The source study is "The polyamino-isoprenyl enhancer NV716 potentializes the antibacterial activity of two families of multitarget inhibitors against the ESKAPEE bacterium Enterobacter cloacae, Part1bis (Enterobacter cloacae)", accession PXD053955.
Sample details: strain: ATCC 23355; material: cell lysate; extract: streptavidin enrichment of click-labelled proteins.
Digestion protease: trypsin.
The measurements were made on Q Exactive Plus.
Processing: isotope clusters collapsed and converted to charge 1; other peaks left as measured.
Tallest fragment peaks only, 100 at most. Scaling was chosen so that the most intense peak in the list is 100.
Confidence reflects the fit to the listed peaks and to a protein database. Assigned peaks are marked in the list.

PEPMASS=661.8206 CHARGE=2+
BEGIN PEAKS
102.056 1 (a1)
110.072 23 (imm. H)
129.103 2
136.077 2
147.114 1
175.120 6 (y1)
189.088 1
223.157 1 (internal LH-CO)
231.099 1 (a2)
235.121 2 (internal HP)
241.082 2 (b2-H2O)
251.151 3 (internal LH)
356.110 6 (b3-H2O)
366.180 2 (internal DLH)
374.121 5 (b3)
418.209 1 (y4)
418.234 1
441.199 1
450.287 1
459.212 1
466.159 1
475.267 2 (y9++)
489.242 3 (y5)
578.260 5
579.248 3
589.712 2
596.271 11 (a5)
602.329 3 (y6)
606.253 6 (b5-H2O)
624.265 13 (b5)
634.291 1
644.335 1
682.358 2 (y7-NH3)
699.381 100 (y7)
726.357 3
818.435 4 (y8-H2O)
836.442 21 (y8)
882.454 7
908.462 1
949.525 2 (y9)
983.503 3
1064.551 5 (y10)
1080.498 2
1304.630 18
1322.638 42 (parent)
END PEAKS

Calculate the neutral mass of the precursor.
Evaluating 2 × (m/z − 1.00728) gives 1321.627 Da.

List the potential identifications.
EEDLHPLAGGER
Confidence in the match: 99%

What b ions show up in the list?
b3 and b5.

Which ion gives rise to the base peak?
Peak m/z 699.381 -> y7: the last 7 residues (PLAGGER), charge 1+.